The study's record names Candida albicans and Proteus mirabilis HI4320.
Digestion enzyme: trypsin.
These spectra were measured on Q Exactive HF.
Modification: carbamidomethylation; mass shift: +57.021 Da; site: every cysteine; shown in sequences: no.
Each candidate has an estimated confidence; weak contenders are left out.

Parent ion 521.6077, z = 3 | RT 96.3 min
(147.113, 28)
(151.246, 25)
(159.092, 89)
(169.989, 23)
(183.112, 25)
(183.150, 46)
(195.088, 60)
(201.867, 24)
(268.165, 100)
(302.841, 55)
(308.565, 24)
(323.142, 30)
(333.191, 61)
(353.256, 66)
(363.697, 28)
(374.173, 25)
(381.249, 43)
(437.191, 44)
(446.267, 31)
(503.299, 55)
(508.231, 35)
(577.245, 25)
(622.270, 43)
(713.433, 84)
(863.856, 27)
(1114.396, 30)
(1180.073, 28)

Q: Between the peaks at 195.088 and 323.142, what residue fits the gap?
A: Gap of 128.054 observed, consistent with residue mass 128.059 for glutamine (Q).

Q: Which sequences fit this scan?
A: GHQNANLDPLGLWK - 99%

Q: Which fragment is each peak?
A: [(147.113, "y1"), (159.092, "W immonium"), (195.088, "b2"), (268.165, "internal PLG"), (323.142, "b3"), (333.191, "y2"), (381.249, "internal PLGL"), (437.191, "b4"), (503.299, "y4"), (508.231, "b5"), (622.270, "b6"), (713.433, "y6")]

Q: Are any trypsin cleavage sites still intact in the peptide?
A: None were missed.